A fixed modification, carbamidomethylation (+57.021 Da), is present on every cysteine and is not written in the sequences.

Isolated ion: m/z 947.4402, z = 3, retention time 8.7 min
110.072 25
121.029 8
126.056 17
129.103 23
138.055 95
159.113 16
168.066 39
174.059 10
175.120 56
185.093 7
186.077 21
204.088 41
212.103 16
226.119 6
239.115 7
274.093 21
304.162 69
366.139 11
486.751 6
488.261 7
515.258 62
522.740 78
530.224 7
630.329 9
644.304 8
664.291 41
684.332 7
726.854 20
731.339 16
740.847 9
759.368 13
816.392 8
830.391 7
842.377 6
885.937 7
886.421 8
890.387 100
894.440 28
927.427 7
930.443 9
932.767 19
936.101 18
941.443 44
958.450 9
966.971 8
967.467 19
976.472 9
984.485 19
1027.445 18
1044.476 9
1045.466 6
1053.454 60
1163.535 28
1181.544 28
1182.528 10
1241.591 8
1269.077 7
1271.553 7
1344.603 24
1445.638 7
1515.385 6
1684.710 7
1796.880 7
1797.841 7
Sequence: SVGRDEREDITHTYKYPEGSSEER
P(correct): 99%
Also possible: none close
Modified residues: none
Molecular formula: C118H182N36O46
Calculated mass: 2839.3009 Da
Precursor error: -0.7 ppm
Matched intensity: 57%
Bonds covered: 10 of 23
Protein match: Protein-glutamine gamma-glutamyltransferase 2 (TGM2, P21980)
Protein's organism: Homo sapiens
Measured neutral mass: 2839.299 Da
Order not fixed by the main ion series: S1-D5, R7-D9, I10-T13, P17-E18, G19-E22
Ion assignments:
y1	175.120
y2	304.162
y6	664.291
y8	890.387
y9	1053.454
y10	1181.544
y11	1344.603
y19^2	1163.535
b5	515.258
b6	644.304
b9	1044.476
b9^2	522.740
b14^2	830.391
b15^2	894.440
b22^2	1269.077
b3-H2O	226.119
b9-NH3	1027.445
b16-H2O^2	966.971
b16-NH3^2	967.467
a2	159.113
prec-H2O^3	941.443
TH internal	239.115
DERE internal	530.224
H immonium	110.072

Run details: Sample from Homo sapiens. Experimental condition: material: primary fibroblasts; treatment: interleukin 1-beta; extract: cytoplasmic fraction; method: Q Exactive, data-dependent, label-free. The protease here was trypsin. The method of fragmentation was HCD.